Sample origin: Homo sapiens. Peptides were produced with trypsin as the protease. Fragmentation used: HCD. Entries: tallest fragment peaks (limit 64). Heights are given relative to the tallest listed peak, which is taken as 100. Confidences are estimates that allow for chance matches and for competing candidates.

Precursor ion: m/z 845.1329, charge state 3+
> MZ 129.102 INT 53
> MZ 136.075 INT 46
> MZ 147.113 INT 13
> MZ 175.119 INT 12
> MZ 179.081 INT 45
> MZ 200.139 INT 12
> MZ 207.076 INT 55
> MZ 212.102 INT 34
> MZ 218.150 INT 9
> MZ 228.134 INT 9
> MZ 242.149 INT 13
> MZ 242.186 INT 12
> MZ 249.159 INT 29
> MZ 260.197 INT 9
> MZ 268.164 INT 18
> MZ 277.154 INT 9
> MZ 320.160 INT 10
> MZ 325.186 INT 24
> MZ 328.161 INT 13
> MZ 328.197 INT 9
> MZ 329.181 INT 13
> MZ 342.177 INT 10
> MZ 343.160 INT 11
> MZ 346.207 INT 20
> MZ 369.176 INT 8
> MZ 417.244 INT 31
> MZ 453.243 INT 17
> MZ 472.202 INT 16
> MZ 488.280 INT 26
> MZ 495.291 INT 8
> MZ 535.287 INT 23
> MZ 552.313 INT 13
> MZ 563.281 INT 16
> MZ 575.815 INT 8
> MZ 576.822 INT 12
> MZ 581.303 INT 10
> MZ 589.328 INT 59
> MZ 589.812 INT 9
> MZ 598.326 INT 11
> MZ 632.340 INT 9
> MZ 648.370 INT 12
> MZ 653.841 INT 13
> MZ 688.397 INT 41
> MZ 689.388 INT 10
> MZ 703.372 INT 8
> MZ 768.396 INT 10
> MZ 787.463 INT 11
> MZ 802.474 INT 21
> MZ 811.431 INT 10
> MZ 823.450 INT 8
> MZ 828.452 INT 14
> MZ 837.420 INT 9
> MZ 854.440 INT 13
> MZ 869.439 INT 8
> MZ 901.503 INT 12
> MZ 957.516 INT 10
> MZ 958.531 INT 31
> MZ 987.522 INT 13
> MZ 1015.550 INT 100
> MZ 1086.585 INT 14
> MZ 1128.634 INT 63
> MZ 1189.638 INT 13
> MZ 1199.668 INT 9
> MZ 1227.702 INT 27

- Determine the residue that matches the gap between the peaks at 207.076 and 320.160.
  The residue matching the gap of 113.084 is leucine or isoleucine (L/I), residue mass 113.084.

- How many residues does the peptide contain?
  Peptide length = 23 residues.

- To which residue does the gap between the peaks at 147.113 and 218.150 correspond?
  The gap is 71.037, which matches alanine (A), residue mass 71.037.

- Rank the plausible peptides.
  [Carbamyl]-YIKDKYPNLQVIGGNVVTAAQAK - almost certain, 99%

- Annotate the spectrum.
  147.113 is y1 +K; 218.150 is y2 +A; 346.207 is y3 +Q; 417.244 is y4 +A; 488.280 is y5 +A; 589.328 is y6 +T; 688.397 is y7 +V; 787.463 is y8 +V; 901.503 is y9 +N; 958.531 is y10 +G; 1015.550 is y11 +G; 1128.634 is y12 +I; 1227.702 is y13 +V; 207.076 is b1 +[Carbamyl]-Y; 320.160 is b2 +I; 563.281 is b4 +KD; 854.440 is b6 +KY; 589.812 is b9^2 +PNL; 653.841 is b10^2 +Q; 703.372 is b11^2 +V; 129.102 is y1-H2O; 200.139 is y2-H2O; 328.197 is y3-H2O; 329.181 is y3-NH3; 581.303 is b9-NH3^2; 179.081 is a1; 535.287 is a4; 212.102 is internal-PN; 228.134 is internal-NL; 242.149 is internal-LQ; 242.186 is internal-IK; 325.186 is internal-PNL; 328.161 is internal-GGNV; 342.177 is internal-IGGN; 453.243 is internal-PNLQ; 552.313 is internal-PNLQV; 136.075 is imm. Y

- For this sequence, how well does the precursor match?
  Compared with the calculated m/z (845.1306), the error amounts to +2.7 ppm.

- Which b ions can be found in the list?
  b1, b2, b4, b6, b9, b10 and b11.